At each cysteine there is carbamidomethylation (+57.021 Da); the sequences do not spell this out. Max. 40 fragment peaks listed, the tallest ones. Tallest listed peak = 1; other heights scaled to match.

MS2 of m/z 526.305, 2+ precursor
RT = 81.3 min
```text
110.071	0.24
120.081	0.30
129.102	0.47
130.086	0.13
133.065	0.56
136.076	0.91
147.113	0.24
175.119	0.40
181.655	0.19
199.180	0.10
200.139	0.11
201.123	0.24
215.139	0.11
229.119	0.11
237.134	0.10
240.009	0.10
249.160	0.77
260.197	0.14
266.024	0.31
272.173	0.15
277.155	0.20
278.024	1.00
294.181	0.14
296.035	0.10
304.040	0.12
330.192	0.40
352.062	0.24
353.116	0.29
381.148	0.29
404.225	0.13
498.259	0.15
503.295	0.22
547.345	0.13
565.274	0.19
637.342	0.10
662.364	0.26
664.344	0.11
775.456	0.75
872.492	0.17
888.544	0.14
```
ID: YLLDTSVIK, confident
Elemental formula: C49H82N10O15; Calculated mass: 1050.5961 Da; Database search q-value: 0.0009; Observed mass: 1050.595 Da
Labelled peaks:
y1+ 147.113
y2+ 260.197
y5+ 547.345
y7+ 775.456
y8+ 888.544
b2+ 277.155
y1-H2O+ 129.102
y1-NH3+ 130.086
y4-NH3++ 215.139
a2+ 249.160
Y immonium 136.076

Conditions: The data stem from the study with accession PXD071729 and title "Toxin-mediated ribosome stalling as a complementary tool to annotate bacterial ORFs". Taxonomy: Mycobacterium tuberculosis H37Rv. Protein cleavage by trypsin. Spectra from Orbitrap Eclipse.